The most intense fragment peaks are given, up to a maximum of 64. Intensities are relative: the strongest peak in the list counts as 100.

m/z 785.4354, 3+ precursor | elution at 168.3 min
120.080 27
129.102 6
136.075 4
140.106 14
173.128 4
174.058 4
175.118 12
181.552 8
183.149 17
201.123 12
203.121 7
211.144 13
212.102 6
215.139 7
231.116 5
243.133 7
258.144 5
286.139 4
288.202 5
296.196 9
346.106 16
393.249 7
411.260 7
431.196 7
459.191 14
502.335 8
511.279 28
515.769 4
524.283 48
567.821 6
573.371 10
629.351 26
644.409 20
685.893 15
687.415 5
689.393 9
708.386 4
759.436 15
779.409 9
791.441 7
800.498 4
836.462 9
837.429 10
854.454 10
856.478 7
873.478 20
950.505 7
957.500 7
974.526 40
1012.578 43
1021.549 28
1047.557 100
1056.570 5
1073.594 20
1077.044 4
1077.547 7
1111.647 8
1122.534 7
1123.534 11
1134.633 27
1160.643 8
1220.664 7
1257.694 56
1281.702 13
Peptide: MVINHLEK[+56.0262]LFVTNDAATILR
Estimated confidence: 90%
Modifications: propionylation on K8 | Chemical formula: C106H176N28O30S | Monoisotopic mass: 2353.2828 Da | Precursor error: +0.7 ppm | Explained intensity: 36% | Cleavages seen: 14 of 19 | From protein: T-complex protein 1 subunit theta (CCT8, P50990) | Location: 55-74 | Protein's organism: Homo sapiens | Residues the ladder does not order: M1-V2, I3-L6, T17-I18
Assignments: 974.526 [y9]; 511.279 [b8 2+]; 1021.549 [b8]; 1134.633 [b9]; 120.080 [imm. F]; 1073.594 [y10]; 873.478 [y8]; 644.409 [y6]; 759.436 [y7]; 1281.702 [b10]; 175.118 [y1]; 837.429 [b7]; 573.371 [y5]; 502.335 [y4]; 1220.664 [y11]; 203.121 [a2]; 957.500 [y9-NH3]; 567.821 [b9 2+]; 231.116 [b2]; 1056.570 [y10-NH3]; 288.202 [y2]; 708.386 [b6]

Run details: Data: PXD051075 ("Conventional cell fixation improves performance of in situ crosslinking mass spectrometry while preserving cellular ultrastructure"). The study's record names Escherichia coli and Homo sapiens. Recorded for this sample: strain: A549; material: cells; treatment: 4% formaldehyde fixation; dose: 1 mM labeling reagent; time: 30 min labeling; medium: Ham's F-12K with 10% FBS. Enzyme used for proteolysis: trypsin. Acquisition details: instrument Orbitrap Eclipse, fragmentation HCD.